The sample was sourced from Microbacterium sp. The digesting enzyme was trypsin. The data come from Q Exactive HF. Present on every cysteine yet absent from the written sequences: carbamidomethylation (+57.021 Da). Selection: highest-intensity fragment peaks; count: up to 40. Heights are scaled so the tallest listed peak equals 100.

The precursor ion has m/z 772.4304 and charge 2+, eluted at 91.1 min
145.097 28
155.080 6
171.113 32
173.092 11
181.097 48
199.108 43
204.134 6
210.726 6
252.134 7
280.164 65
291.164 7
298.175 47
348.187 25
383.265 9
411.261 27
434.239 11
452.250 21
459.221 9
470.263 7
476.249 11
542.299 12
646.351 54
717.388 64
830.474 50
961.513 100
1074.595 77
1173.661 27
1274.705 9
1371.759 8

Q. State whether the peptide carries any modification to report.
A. Nope.

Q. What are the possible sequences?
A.
- TAPTVIMLAGLQGSGK (confidence 0.99)

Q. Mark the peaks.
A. a2 (145.10), b2-H2O (155.08), internal GL (171.11), b2 (173.09), internal PT-H2O (181.10), internal PT (199.11), y2 (204.13), b3-H2O (252.13), internal PTV-H2O (280.16), y3 (291.16), internal PTV (298.18), y4 (348.19), internal PTVI (411.26), b5-H2O (452.25), y5-NH3 (459.22), b5 (470.26), y5 (476.25), internal PTVIM (542.30), y7 (646.35), y8 (717.39), y9 (830.47), y10 (961.51), y11 (1074.60), y12 (1173.66), y13 (1274.71), y14 (1371.76)